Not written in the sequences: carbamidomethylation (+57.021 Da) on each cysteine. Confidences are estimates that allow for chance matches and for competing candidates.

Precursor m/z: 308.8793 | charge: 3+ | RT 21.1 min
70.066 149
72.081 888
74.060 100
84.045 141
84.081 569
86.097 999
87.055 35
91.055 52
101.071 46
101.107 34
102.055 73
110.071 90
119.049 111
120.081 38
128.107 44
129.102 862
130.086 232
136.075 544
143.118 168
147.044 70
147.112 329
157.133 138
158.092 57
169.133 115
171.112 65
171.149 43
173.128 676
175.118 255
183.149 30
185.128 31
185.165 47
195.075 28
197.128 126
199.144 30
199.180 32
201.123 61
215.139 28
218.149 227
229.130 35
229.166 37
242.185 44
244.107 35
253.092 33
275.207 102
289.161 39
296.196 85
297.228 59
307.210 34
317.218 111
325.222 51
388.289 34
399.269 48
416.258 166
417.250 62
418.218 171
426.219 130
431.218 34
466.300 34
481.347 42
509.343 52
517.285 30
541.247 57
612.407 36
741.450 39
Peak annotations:
86.097	imm(L/I)
72.081	imm(V)
129.102	y1-18
84.081	imm(K-17)
147.112	y1
130.086	y1-17
218.149	y2
70.066	imm(P)
157.133	a2
197.128	b4-17^2+
317.218	y3
74.060	y1^2+
296.196	b3-17
201.123	y2-17
509.343	b5
325.222	internal KPV
481.347	a5
612.407	y6
101.107	imm(K)
466.300	internal PVVVA
185.128	b2
First choice: ALKPVVVAK
Est. probability: 0.99
Competing matches: n/a
Theoretical neutral mass: 923.6168 Da; Matched intensity: 56%; Bonds covered: 6 of 8; From protein: Putative elongation factor-1 beta,delta (A0A3Q0KBP0); Species: Schistosoma mansoni; Residues the ladder does not order: A1-L2, P4-V5

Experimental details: The sample originates from Schistosoma mansoni. Conditions of this sample: material: male head; time: adult, 45 days after mouse infection; sex: male. The proteins had been digested by trypsin.